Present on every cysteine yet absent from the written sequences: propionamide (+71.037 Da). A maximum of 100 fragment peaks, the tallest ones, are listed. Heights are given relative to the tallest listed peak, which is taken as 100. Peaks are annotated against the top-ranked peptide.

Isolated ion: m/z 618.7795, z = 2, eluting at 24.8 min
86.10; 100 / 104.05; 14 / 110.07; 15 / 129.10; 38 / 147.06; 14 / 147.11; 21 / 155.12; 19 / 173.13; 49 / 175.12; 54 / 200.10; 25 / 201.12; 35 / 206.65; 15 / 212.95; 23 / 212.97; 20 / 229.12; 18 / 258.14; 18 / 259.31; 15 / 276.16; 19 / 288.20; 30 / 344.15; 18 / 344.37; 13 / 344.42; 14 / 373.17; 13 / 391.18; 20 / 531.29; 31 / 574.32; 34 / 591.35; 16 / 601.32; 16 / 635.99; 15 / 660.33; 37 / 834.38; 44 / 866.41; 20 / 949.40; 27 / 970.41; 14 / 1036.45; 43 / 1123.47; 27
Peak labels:
mz,ion
175.12,y1
288.20,y2
531.29,y4
660.33,y5
834.38,y6
949.40,y7
1123.47,y9
201.12,b2
173.13,a2
86.10,immonium L/I
Top hit: LSSDCEDQIR
Confidence: 99%
Calculated monoisotopic mass: 1235.5452 Da
Mass error: -0.6 ppm
Bond coverage: 8 of 9
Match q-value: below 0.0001
Neutral mass: 1235.544 Da

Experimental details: Source organism: Bos taurus. Sample conditions: strain: German Holstein; material: kidney cortex and medulla; medium: total mixed ration, 15% crude protein. Proteins were subjected to digestion with trypsin. Tandem mass spectra were obtained on Q Exactive HF.